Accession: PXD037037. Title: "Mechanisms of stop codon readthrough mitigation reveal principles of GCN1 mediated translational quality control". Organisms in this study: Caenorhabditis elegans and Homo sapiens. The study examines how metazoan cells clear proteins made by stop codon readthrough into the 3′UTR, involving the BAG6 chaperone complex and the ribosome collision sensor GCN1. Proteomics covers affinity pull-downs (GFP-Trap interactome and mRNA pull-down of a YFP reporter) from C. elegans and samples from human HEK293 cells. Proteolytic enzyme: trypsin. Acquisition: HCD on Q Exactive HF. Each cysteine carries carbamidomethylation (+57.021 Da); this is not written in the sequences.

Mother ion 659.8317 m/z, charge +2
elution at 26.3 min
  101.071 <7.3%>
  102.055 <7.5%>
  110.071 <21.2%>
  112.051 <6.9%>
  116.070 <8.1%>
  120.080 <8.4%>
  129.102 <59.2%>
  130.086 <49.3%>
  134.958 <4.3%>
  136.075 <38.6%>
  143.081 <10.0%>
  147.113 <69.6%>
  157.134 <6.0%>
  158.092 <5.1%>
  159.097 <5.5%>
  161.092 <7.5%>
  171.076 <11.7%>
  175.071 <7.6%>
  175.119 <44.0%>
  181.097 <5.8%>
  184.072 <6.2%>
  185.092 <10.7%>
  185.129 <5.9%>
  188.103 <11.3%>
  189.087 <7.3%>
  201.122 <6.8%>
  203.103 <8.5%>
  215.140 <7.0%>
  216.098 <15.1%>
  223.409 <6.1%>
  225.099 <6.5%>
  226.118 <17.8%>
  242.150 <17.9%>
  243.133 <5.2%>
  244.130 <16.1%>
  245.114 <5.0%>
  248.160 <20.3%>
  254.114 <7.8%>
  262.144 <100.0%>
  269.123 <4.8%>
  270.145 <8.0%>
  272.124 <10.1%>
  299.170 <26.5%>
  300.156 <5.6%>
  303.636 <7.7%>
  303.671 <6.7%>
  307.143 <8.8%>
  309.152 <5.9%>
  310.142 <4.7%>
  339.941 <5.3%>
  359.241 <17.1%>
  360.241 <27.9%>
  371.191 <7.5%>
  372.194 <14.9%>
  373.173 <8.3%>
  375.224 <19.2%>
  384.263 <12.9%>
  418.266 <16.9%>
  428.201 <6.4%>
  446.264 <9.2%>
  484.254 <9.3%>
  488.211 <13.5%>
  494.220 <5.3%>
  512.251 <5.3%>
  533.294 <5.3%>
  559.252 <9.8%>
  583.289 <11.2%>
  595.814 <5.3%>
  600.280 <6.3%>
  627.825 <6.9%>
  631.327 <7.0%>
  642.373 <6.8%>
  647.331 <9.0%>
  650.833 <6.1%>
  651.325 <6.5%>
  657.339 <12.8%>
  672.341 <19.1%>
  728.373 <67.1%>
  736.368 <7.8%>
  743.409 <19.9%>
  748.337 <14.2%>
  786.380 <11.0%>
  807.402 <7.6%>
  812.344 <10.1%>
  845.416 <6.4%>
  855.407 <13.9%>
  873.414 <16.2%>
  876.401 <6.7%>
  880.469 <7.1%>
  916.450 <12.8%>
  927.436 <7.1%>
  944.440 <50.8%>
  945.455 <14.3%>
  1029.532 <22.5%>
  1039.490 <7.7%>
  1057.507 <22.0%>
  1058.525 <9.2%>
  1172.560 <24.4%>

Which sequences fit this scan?
ERSDALNSAIDK [0.99]

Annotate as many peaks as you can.
147.113 -> y1 | 262.144 -> y2 | 375.224 -> y3 | 446.264 -> y4 | 533.294 -> y5 | 647.331 -> y6 | 488.211 -> b4 | 559.252 -> b5 | 672.341 -> b6 | 786.380 -> b7 | 873.414 -> b8 | 944.440 -> b9 | 1057.507 -> b10 | 1172.560 -> b11 | 129.102 -> y1-H2O | 130.086 -> y1-NH3 | 244.130 -> y2-H2O | 245.114 -> y2-NH3 | 372.194 -> y7-NH3 2+ | 269.123 -> b2-NH3 | 855.407 -> b8-H2O | 428.201 -> b8-H2O 2+ | 102.055 -> a1 | 845.416 -> a8 | 916.450 -> a9 | 1029.532 -> a10 | 650.833 -> precursor-H2O 2+ | 651.325 -> precursor-NH3 2+ | 299.170 -> int. ALN | 300.156 -> int. DAL
Probable co-eluting peptide: SSLSHAM[Oxidation]VIDSR, 2+, precursor 659.82. Ions: 175.071 -> b2 | 175.119 -> y1 | 512.251 -> b5 | 583.289 -> b6 | 736.368 -> y6 | 807.402 -> y7